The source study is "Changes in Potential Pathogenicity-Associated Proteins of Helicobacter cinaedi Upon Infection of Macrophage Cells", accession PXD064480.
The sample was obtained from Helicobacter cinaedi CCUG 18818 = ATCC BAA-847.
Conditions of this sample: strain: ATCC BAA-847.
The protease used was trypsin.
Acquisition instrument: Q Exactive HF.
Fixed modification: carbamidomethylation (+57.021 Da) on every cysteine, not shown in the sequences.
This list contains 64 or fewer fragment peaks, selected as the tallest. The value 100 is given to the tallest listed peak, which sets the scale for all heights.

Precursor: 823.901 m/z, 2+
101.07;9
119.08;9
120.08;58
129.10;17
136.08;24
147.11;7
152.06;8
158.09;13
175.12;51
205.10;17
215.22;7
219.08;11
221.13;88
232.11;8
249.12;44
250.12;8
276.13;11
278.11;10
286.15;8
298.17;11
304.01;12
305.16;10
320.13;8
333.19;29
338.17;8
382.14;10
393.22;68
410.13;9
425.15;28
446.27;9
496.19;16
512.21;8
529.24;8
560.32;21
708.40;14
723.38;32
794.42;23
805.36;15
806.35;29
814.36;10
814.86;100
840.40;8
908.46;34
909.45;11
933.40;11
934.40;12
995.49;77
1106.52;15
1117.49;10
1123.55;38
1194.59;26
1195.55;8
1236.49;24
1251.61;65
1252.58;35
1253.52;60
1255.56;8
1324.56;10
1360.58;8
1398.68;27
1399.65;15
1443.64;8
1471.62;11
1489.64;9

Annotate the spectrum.
imm Q (101.07), imm F (120.08), imm Y (136.08), y1-NH3 (158.09), y1 (175.12), FG internal (205.10), a2 (221.13), b2 (249.12), FGA internal (276.13), YN internal (278.11), y3 (333.19), y4 (446.27), y5 (560.32), y6 (723.38), y7 (794.42), y8 (908.46), y9 (995.49), y10-NH3 (1106.52), y10 (1123.55), y11 (1194.59), y12 (1251.61), y13 (1398.68)

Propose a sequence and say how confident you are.
- TFFGAQSNAYNIGTR 99%

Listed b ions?
b2.